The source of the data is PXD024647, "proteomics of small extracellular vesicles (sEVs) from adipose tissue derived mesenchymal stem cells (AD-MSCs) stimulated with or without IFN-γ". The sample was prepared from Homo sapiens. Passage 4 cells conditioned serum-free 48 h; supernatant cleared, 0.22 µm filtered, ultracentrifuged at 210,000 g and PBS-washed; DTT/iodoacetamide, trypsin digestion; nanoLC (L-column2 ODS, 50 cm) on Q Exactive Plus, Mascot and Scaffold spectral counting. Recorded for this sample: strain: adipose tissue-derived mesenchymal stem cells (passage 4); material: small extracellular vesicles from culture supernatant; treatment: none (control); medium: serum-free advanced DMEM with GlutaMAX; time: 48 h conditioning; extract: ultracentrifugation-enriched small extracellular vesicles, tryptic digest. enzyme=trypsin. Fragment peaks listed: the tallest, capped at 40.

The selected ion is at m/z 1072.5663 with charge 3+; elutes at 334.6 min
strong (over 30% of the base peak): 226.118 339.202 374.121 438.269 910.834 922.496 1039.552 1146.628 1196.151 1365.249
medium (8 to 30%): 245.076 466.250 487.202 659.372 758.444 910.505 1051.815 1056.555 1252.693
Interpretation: [Formyl]-TDELPQLVTLPHPNLHGPEILDVPSTVQK [unlikely, 20%]; alternatively T[Formyl]DELPQLVTLPHPNLHGPEILDVPSTVQK [unlikely, 15%]
The doubt is over which residue is modified.
Explained peaks, taking the likeliest candidate:
- internal PQ, 226.118
- b2, 245.076
- internal LPQ, 339.202
- b3, 374.121
- internal PQLV, 438.269
- b4, 487.202
- y6, 659.372
- y7, 758.444
- y17^2+, 922.496
- y19^2+, 1039.552
- y21^2+, 1146.628
- y22^2+, 1196.151
- y23^2+, 1252.693
- y25^2+, 1365.249